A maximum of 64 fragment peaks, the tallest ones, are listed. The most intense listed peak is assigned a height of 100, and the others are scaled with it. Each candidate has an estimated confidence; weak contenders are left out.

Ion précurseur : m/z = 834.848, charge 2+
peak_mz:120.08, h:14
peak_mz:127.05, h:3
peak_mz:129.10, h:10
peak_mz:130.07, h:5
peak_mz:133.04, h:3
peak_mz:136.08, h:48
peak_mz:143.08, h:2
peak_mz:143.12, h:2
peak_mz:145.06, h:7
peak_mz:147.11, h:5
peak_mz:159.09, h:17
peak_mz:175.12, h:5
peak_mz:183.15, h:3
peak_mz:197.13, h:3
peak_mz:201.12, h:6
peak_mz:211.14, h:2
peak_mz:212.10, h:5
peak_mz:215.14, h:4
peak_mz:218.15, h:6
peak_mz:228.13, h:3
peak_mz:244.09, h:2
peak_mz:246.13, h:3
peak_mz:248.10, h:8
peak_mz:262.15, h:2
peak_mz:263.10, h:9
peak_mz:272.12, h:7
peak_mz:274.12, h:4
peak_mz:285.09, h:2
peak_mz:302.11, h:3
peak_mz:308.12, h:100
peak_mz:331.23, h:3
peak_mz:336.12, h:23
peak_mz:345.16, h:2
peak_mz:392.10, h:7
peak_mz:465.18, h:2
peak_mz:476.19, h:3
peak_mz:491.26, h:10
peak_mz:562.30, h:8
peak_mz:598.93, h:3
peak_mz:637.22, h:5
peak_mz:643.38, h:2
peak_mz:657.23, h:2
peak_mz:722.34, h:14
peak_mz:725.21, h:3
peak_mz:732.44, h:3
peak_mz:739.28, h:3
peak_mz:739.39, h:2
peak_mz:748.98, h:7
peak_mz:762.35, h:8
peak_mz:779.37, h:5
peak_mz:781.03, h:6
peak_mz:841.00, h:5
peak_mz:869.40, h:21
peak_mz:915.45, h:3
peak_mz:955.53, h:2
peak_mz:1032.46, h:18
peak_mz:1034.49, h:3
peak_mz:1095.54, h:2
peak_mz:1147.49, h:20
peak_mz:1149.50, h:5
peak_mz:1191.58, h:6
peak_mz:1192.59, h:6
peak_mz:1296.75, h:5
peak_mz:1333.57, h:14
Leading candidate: (+57.02)-DYWDYFC(+57.02)AC(+57.02)LAK
Confidence: 0.55
Other candidates: D(+57.02)YWDYFC(+57.02)AC(+57.02)LAK (0.15); none of these (0.30)
The peaks do not settle the modification site.
Explained peaks (first sequence):
* 120.08 = imm F
* 129.10 = y1-H2O
* 133.04 = imm C(cam)
* 136.08 = imm Y
* 145.06 = a1
* 147.11 = y1
* 159.09 = imm W
* 201.12 = y2-NH3
* 218.15 = y2
* 246.13 = int C(+57.02)L-CO
* 274.12 = int C(+57.02)L
* 302.11 = int WD
* 308.12 = a2
* 331.23 = y3
* 336.12 = b2
* 345.16 = int AC(+57.02)L
* 392.10 = int C(+57.02)AC(+57.02)
* 465.18 = int YWD
* 491.26 = y4
* 562.30 = y5
* 637.22 = b4
* 722.34 = y6
* 869.40 = y7
* 1032.46 = y8
* 1147.49 = y9
* 1333.57 = y10

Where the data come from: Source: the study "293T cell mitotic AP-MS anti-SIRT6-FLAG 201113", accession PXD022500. The sample was taken from Homo sapiens. The sample: strain: HEK293T; material: cells; treatment: paclitaxel (mitotic arrest); time: mitosis; medium: DMEM with 10% fetal bovine serum; extract: anti-FLAG immunoprecipitation, in-gel digest. Enzymatic digestion was performed using trypsin. Instrument and fragmentation method: Q Exactive HF, HCD.